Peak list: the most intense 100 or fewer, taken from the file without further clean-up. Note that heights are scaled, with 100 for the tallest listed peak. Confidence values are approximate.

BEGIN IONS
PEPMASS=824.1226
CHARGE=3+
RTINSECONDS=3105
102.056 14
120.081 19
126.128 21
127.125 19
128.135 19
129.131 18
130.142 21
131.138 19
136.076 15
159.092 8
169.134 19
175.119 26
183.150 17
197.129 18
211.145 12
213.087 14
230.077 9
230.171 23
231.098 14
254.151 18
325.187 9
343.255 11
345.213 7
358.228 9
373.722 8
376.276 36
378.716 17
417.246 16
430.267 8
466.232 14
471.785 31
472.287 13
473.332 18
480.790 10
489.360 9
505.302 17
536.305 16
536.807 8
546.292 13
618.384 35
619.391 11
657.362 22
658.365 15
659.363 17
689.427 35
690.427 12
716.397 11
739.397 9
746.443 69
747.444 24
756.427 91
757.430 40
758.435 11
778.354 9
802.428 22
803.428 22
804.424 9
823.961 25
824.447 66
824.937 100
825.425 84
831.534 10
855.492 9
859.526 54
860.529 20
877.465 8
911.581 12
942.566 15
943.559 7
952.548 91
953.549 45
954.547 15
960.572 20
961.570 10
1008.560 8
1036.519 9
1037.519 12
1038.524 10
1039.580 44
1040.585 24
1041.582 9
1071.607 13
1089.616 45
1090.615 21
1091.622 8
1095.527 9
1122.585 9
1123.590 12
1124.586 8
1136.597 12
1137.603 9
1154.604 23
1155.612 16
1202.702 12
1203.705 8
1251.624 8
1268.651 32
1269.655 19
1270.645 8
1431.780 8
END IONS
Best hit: (tmt)-QFIAGLTELNDSPVPLELER
Certainty: 99%
Could also be: none
Formula: C108[13C]4H181N26[15N]O35 | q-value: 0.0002 | Protein match: Syntaxin binding protein 5L (Stxbp5l, A0ABK0LEH5) | Precursor neutral mass: 2469.346 Da | Stretches of unproven order: P15-L16, L18-E19
Assigned peaks: 102.056 = E immonium, 120.081 = F immonium, 126.128 = reporter, 127.125 = reporter, 128.135 = reporter, 129.131 = reporter, 130.142 = reporter, 131.138 = reporter, 169.134 = int PV-28, 175.119 = y(1), 183.150 = int PL-28, 197.129 = int PV, 211.145 = int PL, 213.087 = int TE-18, 230.077 = int ND, 230.171 = whole tag, 231.098 = int TE, 358.228 = b(1), 378.716 = y(6)(2+), 417.246 = y(3), 505.302 = b(2), 536.305 = int PVPLE, 546.292 = y(4), 618.384 = b(3), 619.391 = b(3) M+1, 689.427 = b(4), 690.427 = b(4) M+1, 739.397 = y(6)-17, 746.443 = b(5), 747.444 = b(5) M+1, 756.427 = y(6), 757.430 = y(6) M+1, 758.435 = y(6) M+2, 831.534 = a(6), 855.492 = y(7), 859.526 = b(6), 860.529 = b(6) M+1, 942.566 = b(7)-18, 952.548 = y(8), 953.549 = y(8) M+1, 954.547 = y(8) M+2, 960.572 = b(7), 961.570 = b(7) M+1, 1039.580 = y(9), 1040.585 = y(9) M+1, 1041.582 = y(9) M+2, 1071.607 = b(8)-18, 1089.616 = b(8), 1090.615 = b(8) M+1, 1091.622 = b(8) M+2, 1136.597 = y(10)-18, 1137.603 = y(10)-18 M+1, 1154.604 = y(10), 1155.612 = y(10) M+1, 1202.702 = b(9), 1203.705 = b(9) M+1, 1251.624 = y(11)-17, 1268.651 = y(11), 1269.655 = y(11) M+1, 1431.780 = b(11)

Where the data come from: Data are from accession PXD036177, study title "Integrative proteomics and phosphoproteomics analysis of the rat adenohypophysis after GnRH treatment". Species of origin: Rattus norvegicus. Conditions of this sample: material: adenohypophysis; multiplexed conditions: negative control and GnRH (gonadorelin) treated. Proteolytic enzyme: trypsin. Fragmentation: HCD; instrument: Q Exactive HF.